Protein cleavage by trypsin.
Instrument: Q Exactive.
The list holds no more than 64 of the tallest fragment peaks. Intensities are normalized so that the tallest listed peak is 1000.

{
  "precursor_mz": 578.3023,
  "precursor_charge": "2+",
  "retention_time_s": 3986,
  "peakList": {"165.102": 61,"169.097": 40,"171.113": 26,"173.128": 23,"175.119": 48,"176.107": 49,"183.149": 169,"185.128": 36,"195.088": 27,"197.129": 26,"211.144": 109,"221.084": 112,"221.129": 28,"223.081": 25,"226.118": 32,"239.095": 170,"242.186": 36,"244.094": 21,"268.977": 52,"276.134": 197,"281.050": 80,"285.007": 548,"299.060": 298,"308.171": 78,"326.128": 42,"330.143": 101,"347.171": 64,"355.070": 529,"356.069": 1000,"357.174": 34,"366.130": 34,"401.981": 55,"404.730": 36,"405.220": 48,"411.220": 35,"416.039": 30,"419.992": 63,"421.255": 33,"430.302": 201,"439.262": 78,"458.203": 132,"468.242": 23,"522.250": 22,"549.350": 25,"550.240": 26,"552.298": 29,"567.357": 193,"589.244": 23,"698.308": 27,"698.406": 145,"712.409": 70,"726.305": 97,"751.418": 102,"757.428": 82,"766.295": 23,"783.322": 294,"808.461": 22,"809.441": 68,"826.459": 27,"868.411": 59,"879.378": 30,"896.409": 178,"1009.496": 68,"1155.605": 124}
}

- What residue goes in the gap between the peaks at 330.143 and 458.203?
  A residue mass of 128.059, that of glutamine (Q), matches the observed gap of 128.060.

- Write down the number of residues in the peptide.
  10 residues long.

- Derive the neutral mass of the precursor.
  1154.590 Da. Working: subtract the proton mass 1.00728 from the m/z, then multiply by 2.

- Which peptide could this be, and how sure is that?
  (pyro)-QAFQMHGILK
Chance of being right: 99%

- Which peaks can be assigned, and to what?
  {"242.19": "y2-H2O", "308.17": "internal HGI", "326.13": "internal MHG", "330.14": "b3", "347.17": "internal AFQ", "405.22": "y7-NH3++", "421.26": "internal HGIL", "430.30": "y4", "458.20": "b4", "567.36": "y5", "589.24": "b5", "698.31": "a6", "698.41": "y6", "726.31": "b6", "766.30": "b7-NH3", "783.32": "b7", "809.44": "y7-NH3", "826.46": "y7", "868.41": "a8", "879.38": "b8-NH3", "896.41": "b8", "1009.50": "b9", "1155.61": "precursor"}

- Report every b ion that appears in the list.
  b3, b4, b5, b6, b7, b8 and b9.

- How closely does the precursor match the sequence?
  The calculated m/z equals 578.3026; accordingly, the error equals -0.5 ppm.

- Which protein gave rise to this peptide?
  Sulfite reductase [NADPH] hemoprotein beta-component (cysI, A0A0B6AFN7), residues 115 to 124.

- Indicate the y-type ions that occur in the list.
  y4, y5, y6 and y7.